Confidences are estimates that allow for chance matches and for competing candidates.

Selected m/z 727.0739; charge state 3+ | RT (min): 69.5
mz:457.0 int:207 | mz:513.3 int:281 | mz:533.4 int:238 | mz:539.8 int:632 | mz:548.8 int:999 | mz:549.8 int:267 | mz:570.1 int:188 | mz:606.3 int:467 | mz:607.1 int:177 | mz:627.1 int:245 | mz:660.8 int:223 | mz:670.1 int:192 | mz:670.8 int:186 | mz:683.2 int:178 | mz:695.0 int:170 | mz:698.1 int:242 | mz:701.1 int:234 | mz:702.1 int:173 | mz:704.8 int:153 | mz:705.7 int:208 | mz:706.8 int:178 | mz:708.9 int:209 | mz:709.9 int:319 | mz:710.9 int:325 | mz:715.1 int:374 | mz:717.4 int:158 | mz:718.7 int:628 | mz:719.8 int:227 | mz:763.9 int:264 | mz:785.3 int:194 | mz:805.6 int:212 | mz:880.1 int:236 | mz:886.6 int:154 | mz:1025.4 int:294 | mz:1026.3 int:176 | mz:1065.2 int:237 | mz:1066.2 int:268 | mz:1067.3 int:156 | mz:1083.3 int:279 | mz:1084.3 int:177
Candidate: AVFMVHLATIPITGTGINPAR
Conf.: 50%
Ions assigned:
548.8	y11^2+
539.8	y11-H2O^2+
1083.3	b10
627.1	y6
805.6	b16^2+
457.0	y4
785.3	y8
570.1	y5
1084.3	b10 M+1
717.4	b14-H2O^2+

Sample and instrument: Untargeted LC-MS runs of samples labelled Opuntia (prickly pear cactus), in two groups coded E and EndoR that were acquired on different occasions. The proteins had been digested by trypsin. Peptides were fragmented with CID. Expect fragment mass errors of up to 0.5 m/z.